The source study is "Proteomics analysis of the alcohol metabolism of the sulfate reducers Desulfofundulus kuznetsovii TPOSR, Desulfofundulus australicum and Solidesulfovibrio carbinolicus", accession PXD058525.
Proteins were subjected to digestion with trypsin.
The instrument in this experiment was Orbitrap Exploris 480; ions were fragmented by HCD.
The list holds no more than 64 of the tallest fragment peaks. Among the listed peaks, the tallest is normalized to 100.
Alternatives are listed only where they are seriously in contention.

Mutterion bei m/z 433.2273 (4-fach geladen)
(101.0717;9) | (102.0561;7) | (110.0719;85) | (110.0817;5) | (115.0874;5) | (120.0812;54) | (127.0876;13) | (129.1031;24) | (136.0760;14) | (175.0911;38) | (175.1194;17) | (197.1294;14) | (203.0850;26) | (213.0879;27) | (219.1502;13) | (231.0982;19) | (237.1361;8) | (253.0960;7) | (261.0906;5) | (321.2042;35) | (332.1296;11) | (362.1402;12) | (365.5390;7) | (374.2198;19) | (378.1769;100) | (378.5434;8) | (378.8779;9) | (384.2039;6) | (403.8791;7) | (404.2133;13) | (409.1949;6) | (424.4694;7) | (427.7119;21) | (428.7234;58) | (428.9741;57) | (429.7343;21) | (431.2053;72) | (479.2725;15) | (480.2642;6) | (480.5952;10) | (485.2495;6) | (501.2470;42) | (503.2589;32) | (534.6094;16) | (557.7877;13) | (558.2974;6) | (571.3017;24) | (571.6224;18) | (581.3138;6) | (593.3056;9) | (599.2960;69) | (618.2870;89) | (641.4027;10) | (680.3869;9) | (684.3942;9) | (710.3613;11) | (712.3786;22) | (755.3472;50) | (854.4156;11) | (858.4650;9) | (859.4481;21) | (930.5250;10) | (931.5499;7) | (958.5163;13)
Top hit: QYRPAIFVHDEAQR
Confidence: 0.99
Modified residues: none
Calculated monoisotopic mass: 1728.8696 Da
Fragment annotation:
(101.0717;9) <a1> | (102.0561;7) <imm(E)> | (110.0719;85) <imm(H)> | (110.0817;5) <n/a> | (115.0874;5) <n/a> | (120.0812;54) <imm(F)> | (127.0876;13) <n/a> | (129.1031;24) <n/a> | (136.0760;14) <imm(Y)> | (175.0911;38) <n/a> | (175.1194;17) <y1> | (197.1294;14) <n/a> | (203.0850;26) <n/a> | (213.0879;27) <n/a> | (219.1502;13) <n/a> | (231.0982;19) <n/a> | (237.1361;8) <internal VH> | (253.0960;7) <internal HD> | (261.0906;5) <n/a> | (321.2042;35) <n/a> | (332.1296;11) <n/a> | (362.1402;12) <n/a> | (365.5390;7) <n/a> | (374.2198;19) <y3> | (378.1769;100) <y6 2+> | (378.5434;8) <n/a> | (378.8779;9) <n/a> | (384.2039;6) <internal FVH> | (403.8791;7) <n/a> | (404.2133;13) <n/a> | (409.1949;6) <n/a> | (424.4694;7) <n/a> | (427.7119;21) <y7 2+> | (428.7234;58) <prec-H2O 4+> | (428.9741;57) <prec-NH3 4+> | (429.7343;21) <b7-H2O 2+> | (431.2053;72) <b3-NH3> | (479.2725;15) <b8-H2O 2+> | (480.2642;6) <y12 3+> | (480.5952;10) <y12 3+ 13C> | (485.2495;6) <y4-H2O> | (501.2470;42) <y8 2+> | (503.2589;32) <y4> | (534.6094;16) <y13 3+> | (557.7877;13) <y9 2+> | (558.2974;6) <n/a> | (571.3017;24) <n/a> | (571.6224;18) <n/a> | (581.3138;6) <n/a> | (593.3056;9) <y10 2+> | (599.2960;69) <b5-NH3> | (618.2870;89) <y5> | (641.4027;10) <n/a> | (680.3869;9) <n/a> | (684.3942;9) <n/a> | (710.3613;11) <n/a> | (712.3786;22) <b6-NH3> | (755.3472;50) <y6> | (854.4156;11) <y7> | (858.4650;9) <b7-H2O> | (859.4481;21) <b7-NH3> | (930.5250;10) <n/a> | (931.5499;7) <n/a> | (958.5163;13) <b8-NH3>